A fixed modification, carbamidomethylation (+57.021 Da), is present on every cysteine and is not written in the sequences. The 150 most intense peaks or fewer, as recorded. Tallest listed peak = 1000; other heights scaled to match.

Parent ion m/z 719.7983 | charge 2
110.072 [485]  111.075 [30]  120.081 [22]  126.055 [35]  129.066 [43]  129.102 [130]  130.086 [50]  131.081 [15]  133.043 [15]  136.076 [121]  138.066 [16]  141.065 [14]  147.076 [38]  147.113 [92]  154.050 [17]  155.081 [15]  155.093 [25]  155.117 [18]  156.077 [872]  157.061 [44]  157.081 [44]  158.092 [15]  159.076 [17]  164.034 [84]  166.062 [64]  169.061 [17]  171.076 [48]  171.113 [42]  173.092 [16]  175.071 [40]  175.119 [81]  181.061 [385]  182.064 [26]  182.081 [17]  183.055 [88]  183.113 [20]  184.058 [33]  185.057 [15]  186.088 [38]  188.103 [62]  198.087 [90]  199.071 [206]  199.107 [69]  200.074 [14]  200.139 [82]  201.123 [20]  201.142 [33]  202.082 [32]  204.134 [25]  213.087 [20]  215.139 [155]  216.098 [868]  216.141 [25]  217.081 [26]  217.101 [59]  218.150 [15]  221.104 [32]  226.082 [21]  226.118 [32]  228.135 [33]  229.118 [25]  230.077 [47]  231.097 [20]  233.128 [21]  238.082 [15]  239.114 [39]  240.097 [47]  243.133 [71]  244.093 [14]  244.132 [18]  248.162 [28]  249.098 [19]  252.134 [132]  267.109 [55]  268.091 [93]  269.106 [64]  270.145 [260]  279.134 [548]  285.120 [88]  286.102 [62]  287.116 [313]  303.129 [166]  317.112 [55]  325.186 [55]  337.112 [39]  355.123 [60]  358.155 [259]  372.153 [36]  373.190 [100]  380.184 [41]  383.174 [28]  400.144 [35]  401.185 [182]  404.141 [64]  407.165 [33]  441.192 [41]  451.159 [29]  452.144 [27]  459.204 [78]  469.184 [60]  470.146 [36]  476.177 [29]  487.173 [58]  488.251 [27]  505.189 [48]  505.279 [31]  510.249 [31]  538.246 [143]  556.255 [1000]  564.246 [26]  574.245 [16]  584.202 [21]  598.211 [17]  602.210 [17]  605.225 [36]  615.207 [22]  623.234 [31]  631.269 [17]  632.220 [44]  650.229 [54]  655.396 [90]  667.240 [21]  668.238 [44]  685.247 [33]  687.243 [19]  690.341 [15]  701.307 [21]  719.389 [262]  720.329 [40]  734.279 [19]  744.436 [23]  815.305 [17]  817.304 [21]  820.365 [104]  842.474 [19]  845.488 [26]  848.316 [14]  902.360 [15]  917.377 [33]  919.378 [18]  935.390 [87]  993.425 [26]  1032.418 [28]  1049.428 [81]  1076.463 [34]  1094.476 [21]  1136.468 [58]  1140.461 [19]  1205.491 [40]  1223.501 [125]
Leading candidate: SQSSNDTYPTAMH
Posterior probability: 0.99
Modified residues: none; Formula: C58H87N17O24S; Calculated monoisotopic mass: 1437.5831 Da; Precursor mass error: -0.7 ppm; Explained intensity: 59%; Bonds covered: 10 of 12; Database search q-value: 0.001; Precursor neutral mass: 1437.582 Da; Residues the ladder does not order: S1-Q2, T7-Y8
Ion assignments: 110.072 imm(H), 111.075 imm(H) isotope, 136.076 imm(Y), 138.066 y1-H2O, 147.076 SS-CO internal, 155.081 TA-H2O internal, 156.077 y1, 157.061 SS-H2O internal, 157.081 y1 isotope, 171.113 PT-CO internal, 173.092 TA internal, 175.071 SS internal, 188.103 a2, 198.087 b2-H2O, 199.071 b2-NH3, 199.107 PT internal, 200.074 b2-NH3 isotope, 202.082 SN internal, 216.098 b2, 217.081 DT internal, 217.101 b2 isotope, 230.077 ND internal, 252.134 PTA-H2O internal, 269.106 y2-H2O, 270.145 PTA internal, 285.120 b3-H2O, 286.102 b3-NH3, 287.116 y2, 303.129 b3, 358.155 y3, 372.153 b4-H2O, 401.185 PTAM internal, 404.141 SSND internal, 441.192 y4-H2O, 459.204 y4, 487.173 b5-NH3, 538.246 y5-H2O, 556.255 y5, 602.210 b6-NH3, 701.307 y6-H2O, 820.365 y7, 917.377 y8-H2O, 935.390 y8, 1032.418 y9-NH3, 1049.428 y9, 1136.468 y10, 1205.491 y11-H2O, 1223.501 y11

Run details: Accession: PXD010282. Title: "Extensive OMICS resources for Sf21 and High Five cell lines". The study's record names Spodoptera frugiperda and Trichoplusia ni. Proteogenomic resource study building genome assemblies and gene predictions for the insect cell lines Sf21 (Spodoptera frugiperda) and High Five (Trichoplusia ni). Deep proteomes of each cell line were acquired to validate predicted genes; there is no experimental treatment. Sample conditions: strain: Sf21; material: cells; extract: tryptic peptides, high pH reversed-phase prefractionated; method: MaxQuant Andromeda peak list, HCD FTMS. Proteolysis was carried out with trypsin. Note that fragments of known charge are reported as if singly charged.